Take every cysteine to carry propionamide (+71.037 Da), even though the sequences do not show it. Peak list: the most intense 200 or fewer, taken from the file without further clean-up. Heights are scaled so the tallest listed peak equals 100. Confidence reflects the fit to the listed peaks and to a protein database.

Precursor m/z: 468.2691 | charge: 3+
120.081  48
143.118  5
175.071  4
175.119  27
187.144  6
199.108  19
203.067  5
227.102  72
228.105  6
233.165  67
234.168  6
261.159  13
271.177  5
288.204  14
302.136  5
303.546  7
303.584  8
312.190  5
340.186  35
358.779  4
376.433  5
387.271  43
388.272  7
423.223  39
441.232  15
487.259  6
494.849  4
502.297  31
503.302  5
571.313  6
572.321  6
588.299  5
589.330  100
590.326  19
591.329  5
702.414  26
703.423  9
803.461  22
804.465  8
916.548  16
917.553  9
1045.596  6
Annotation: 175.119 (y1); 288.204 (y2); 387.271 (y3); 502.297 (y4); 589.330 (y5); 702.414 (y6); 803.461 (y7); 916.548 (y8); 1045.596 (y9); 261.159 (b2); 487.259 (b4); 271.177 (y2-NH3); 233.165 (a2); 175.071 (internal-SD-CO); 199.108 (internal-PE-CO); 203.067 (internal-SD); 227.102 (internal-PE); 302.136 (internal-SDV); 340.186 (internal-IPE); 441.232 (internal-PEIT); 120.081 (immonium F); 228.105 (internal-PE isotope); 234.168 (a2 isotope); 388.272 (y3 isotope); 503.302 (y4 isotope); 703.423 (y6 isotope); 804.465 (y7 isotope); 917.553 (y8 isotope)
Peptide candidates:
#1 FIPEITISDVLR [0.99]
Formula: C65H107N15O19 | Calculated mass: 1401.7868 Da | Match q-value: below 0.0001 | Protein match: L-2-hydroxyglutarate dehydrogenase, mitochondrial (L2HGDH, A7MBI3) | Location: 388-399 | Protein's organism: Bos taurus | Precursor neutral mass: 1401.785 Da

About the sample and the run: The sample was sourced from Bos taurus. Conditions of this sample: strain: German Holstein; material: kidney cortex and medulla; medium: total mixed ration, 15% crude protein. The sample was digested using trypsin. Instrument for these spectra: Q Exactive HF.